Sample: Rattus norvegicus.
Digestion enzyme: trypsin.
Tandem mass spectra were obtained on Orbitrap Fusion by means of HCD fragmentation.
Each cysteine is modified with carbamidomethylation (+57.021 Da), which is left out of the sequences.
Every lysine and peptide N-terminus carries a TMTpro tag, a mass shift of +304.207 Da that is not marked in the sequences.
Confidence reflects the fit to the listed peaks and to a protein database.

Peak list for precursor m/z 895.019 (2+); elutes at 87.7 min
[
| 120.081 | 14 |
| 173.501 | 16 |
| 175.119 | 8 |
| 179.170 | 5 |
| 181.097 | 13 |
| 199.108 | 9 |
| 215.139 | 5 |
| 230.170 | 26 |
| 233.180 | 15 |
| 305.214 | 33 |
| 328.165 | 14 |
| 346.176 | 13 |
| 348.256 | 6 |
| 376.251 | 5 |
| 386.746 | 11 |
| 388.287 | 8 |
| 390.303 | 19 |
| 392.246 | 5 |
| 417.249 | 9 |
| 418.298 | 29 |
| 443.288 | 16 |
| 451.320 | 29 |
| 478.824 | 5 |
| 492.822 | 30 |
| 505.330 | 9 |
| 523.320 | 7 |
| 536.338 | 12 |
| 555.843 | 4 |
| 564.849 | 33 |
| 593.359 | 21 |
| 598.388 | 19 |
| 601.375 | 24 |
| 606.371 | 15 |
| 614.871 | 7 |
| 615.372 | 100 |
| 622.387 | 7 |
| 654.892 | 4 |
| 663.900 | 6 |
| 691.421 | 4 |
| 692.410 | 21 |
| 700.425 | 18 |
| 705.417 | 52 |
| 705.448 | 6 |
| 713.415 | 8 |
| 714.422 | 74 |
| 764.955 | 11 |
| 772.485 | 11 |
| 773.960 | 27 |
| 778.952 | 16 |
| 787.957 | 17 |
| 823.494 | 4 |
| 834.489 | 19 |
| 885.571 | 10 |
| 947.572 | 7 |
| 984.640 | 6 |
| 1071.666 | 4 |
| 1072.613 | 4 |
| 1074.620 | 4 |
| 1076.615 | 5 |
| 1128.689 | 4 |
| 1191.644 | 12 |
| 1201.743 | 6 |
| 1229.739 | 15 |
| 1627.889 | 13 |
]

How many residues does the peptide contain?
A total of 10 residues.

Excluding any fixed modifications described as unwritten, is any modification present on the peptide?
The answer is no.

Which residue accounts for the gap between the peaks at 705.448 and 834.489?
The peaks are 129.041 apart, matching glutamate (E) with residue mass 129.043.

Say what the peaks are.
y1 at 451.320, y2 at 598.388, y3 at 713.415, b1 at 418.298, b2 at 505.330, b4 at 705.448, b5 at 834.489, b6 at 947.572, b7 at 1076.615, b8 at 1191.644, a1 at 390.303, imm. F at 120.081, intact tag at 305.214

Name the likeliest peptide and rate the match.
ISTVELEDFK (confidence 0.99)

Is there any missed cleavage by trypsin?
No site was missed.

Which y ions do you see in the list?
y1, y2 and y3.

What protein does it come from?
Asporin (Aspn, A0A1W2Q6A1), residues 258 to 267.

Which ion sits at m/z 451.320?
m/z 451.320 is due to y1, that is, the last residue (K), charge 1+.